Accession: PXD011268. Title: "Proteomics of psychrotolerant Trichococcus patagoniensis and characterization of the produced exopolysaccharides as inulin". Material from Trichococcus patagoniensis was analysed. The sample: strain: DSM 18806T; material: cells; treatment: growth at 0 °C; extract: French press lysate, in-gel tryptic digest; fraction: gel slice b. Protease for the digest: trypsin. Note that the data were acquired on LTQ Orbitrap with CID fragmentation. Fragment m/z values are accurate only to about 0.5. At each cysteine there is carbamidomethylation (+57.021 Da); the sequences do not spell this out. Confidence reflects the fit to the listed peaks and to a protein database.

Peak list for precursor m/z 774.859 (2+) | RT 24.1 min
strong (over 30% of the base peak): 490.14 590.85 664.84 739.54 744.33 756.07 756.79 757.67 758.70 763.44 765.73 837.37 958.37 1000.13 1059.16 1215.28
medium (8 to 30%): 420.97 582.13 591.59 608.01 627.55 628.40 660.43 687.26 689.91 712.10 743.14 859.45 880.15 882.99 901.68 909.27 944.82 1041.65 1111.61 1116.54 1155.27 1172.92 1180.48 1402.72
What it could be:
* GYLSQYM[+15.9949]VTNNDK	firm, 99%
Monoisotopic mass: 1547.6926 Da
Share of listed intensity explained: 45%
Cleavages seen: 8 of 12
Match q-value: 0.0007
Peak labels: {"420.97": "b4", "490.14": "y4", "590.85": "y5", "608.01": "y10²⁺", "664.84": "y11²⁺", "689.91": "y6", "712.10": "b6", "765.73": "p-H2O²⁺", "837.37": "y7", "958.37": "b8", "1000.13": "y8", "1059.16": "b9", "1155.27": "b10-H2O", "1215.28": "y10"}